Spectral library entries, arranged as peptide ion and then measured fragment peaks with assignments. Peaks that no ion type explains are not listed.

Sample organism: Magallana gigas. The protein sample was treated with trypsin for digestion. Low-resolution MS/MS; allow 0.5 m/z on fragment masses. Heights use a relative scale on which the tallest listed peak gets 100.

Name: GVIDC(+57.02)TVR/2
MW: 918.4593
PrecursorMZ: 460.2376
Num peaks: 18
175.09 4 y1
270.21 9 b3
274.25 3 y2
375.28 4 y3
382.34 100 y6 2+
385.26 5 b4
386.29 1 b4 isotope
451.11 23 prec-H2O 2+
535.26 9 y4
536.28 3 y4 isotope
545.25 2 b5
650.28 43 y5
651.29 14 y5 isotope
717.43 6 a7
727.39 2 b7-H2O
728.43 1 b7-H2O isotope
763.38 44 y6
764.37 15 y6 isotope
Probability: 0.99

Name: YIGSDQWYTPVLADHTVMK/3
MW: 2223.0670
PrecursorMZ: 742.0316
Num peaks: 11
249.20 6 a2
277.22 2 b2
555.86 4 y10 2+
688.00 8 y12 2+ or y18 3+
730.34 9 y6
731.51 2 y6 isotope
781.12 4 y13 2+
897.49 3 y8-NH3
902.54 5 y15 2+
974.69 100 y17 2+
1110.57 3 y10
Probability: 0.99

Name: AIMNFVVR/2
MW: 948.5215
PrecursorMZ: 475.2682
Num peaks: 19
157.16 14 a2 or y1-H2O
175.20 9 y1
185.11 22 b2
274.29 12 y2
316.22 4 b3
373.40 15 y3
383.38 35 y6 2+
430.36 8 b4
466.44 41 prec-H2O 2+
520.38 11 y4
560.31 8 b5-NH3
634.42 25 y5
635.43 7 y5 isotope
659.36 7 b6-NH3
676.34 6 b6
758.41 4 b7-NH3
765.45 100 y6
766.44 26 y6 isotope
775.47 8 b7
Probability: 0.99

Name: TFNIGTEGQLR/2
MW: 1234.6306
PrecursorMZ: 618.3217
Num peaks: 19
221.16 9 a2
249.25 7 b2
363.25 11 b3
448.31 11 a4
473.33 12 y4
476.22 24 b4
494.33 12 y9 2+
602.28 14 y5
609.57 88 prec-H2O 2+
686.36 5 y6-NH3
703.49 42 y6
742.41 7 y7-H2O
746.42 6 b7-NH3
760.27 100 y7
761.43 21 y7 isotope
873.52 11 y8
874.48 6 y8 isotope
987.49 19 y9
988.56 5 y9 isotope
Probability: 0.99

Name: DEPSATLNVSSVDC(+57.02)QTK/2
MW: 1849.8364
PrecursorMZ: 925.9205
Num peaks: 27
536.25 8 y4
583.25 2 b6-H2O
601.15 4 b6
651.34 18 y5
652.31 4 y5 isotope
696.25 7 b7-H2O
714.35 4 b7
750.33 6 y6
795.18 21 y15-H2O 2+
804.10 100 y15 2+
810.32 2 b8-H2O
828.50 3 b8
837.43 14 y7
838.37 4 y7 isotope
1014.44 6 b10
1015.48 3 b10 isotope
1023.40 9 y9
1024.49 4 y9 isotope
1137.49 19 y10
1138.54 10 y10 isotope
1182.57 6 b12-H2O
1200.64 4 b12
1201.60 3 b12 isotope
1250.67 7 y11
1251.63 4 y11 isotope
1351.68 10 y12
1352.60 6 y12 isotope
Probability: 0.90